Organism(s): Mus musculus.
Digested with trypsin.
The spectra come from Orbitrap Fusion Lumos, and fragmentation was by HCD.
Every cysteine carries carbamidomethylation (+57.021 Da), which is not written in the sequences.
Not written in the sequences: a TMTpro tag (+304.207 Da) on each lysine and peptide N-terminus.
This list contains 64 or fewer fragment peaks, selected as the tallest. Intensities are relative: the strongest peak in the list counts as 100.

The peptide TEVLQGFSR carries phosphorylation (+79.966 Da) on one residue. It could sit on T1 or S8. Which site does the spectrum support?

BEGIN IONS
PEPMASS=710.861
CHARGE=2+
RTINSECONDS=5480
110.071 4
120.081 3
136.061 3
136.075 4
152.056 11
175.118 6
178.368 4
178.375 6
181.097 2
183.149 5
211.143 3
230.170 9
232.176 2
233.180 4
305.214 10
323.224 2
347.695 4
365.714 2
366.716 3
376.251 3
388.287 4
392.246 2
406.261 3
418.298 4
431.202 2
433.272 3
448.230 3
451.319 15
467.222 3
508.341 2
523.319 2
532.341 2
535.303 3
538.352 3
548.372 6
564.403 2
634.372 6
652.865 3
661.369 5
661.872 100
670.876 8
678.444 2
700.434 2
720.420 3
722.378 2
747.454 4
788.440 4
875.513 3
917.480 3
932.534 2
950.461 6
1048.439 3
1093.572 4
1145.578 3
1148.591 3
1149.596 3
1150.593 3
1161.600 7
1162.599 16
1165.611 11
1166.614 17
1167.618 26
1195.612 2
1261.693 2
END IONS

b2 at 535.303, b3 at 634.372 and b4 at 747.454: consistent with S8, not with T1. Result: site S8, TEVLQGFS[+79.9663]R.

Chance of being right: 99%
Peak labels: {"Imm-F": 120.081, "y1": 175.118, "whole tag": 305.214, "b1": 406.261, "y4-98": 448.230, "b2": 535.303, "b3": 634.372, "prec-98^2+": 661.872, "b4": 747.454, "y7-98": 788.440, "b5": 875.513, "y8-98": 917.480, "b6": 932.534}